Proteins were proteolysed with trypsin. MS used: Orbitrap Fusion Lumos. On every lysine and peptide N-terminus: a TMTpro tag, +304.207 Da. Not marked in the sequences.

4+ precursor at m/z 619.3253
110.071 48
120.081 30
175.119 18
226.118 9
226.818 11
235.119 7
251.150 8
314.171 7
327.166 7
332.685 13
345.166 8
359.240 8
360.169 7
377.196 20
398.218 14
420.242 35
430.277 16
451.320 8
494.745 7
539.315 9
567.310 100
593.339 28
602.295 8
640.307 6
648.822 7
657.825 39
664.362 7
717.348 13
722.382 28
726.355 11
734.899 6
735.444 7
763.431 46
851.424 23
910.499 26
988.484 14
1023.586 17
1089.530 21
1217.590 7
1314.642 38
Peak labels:
567.310,b2
110.071,immonium H
763.431,b4
657.825,y11(2+)
1314.642,y11
420.242,b1
120.081,immonium F
722.382,y6
593.339,y5
910.499,b5
851.424,y7
1089.530,y9
175.119,y1
1023.586,b6
430.277,y4
988.484,y8
398.218,int FLH
717.348,y12-18(2+)
726.355,y12(2+)
539.315,a2
226.118,int PQ
359.240,y3
251.150,int LH
327.166,int PQT
664.362,b3
648.822,y11-18(2+)
235.119,int HP
494.745,y8(2+)
1217.590,y10
734.899,b10-18(2+)
Interpretation: DFPVFLHPQTHEEYALAR (confidence 99%)
Chemical formula: C109[13C]7H169N27[15N]2O31
Calculated monoisotopic mass: 2473.2715 Da
Share of listed intensity explained: 87%
Bond coverage: 16 of 17
Observed mass: 2473.272 Da
Residues the ladder does not order: L16-A17